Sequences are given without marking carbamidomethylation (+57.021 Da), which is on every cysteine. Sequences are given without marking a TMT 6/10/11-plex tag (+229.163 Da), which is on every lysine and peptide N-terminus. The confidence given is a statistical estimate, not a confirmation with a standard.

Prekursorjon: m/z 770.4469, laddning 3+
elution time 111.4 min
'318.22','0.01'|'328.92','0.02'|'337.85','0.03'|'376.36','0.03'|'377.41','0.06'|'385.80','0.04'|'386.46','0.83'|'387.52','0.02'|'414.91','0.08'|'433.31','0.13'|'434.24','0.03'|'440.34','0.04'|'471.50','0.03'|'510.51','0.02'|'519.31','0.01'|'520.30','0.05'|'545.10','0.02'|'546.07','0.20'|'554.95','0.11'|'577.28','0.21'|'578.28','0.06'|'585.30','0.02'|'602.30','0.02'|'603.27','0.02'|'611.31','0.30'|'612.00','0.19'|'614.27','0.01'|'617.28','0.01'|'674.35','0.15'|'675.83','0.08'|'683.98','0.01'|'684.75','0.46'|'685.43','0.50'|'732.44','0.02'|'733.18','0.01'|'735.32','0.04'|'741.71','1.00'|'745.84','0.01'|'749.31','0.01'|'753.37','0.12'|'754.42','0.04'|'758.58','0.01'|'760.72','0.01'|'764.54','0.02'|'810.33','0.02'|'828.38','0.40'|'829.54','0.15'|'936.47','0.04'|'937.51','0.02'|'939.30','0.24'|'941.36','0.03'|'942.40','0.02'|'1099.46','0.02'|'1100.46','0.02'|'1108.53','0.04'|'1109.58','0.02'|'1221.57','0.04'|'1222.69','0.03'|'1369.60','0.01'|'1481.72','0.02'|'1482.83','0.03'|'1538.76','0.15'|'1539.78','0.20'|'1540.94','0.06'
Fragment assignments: y1 (376.36); y2 (433.31); y3 (520.30); y4 (577.28); y5 (674.35); y5++ (337.85); y6++ (386.46); y7 (828.38); y7++ (414.91); y8 (941.36); y8++ (471.50); y9++ (545.10); b2 (440.34); b7 (936.47); b9 (1108.53); b9++ (554.95); b10 (1221.57); b10++ (611.31); b11++ (684.75); b12 (1481.72); b12++ (741.71); b13 (1538.76); b17++ (939.30); y6-H2O (753.37); y7-H2O (810.33); b9-H2O++ (546.07); b11-H2O++ (675.83); precursor-H2O+++ (764.54); y2 isotope (434.24); y4 isotope (578.28); y7 isotope (829.54); b7 isotope (937.51); y8 isotope (942.40); b9 isotope (1109.58); b10 isotope (1222.69)
Suggested sequence: PLPQGDVTALFLGPPGSGK, probability 0.99
Modified residues: only the fixed ones; Precursor error: -0.3 ppm; Bonds covered: 12 of 18; Protein match: Immunity-related GTPase family Q protein (Irgq, Q8VIM9); Residues: 2-20

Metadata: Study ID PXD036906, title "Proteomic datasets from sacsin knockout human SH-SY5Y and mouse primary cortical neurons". Taxon: Mus musculus. Peptides were produced with trypsin as the protease. Fragmentation = CID. Expect fragment mass errors of up to 0.5 m/z.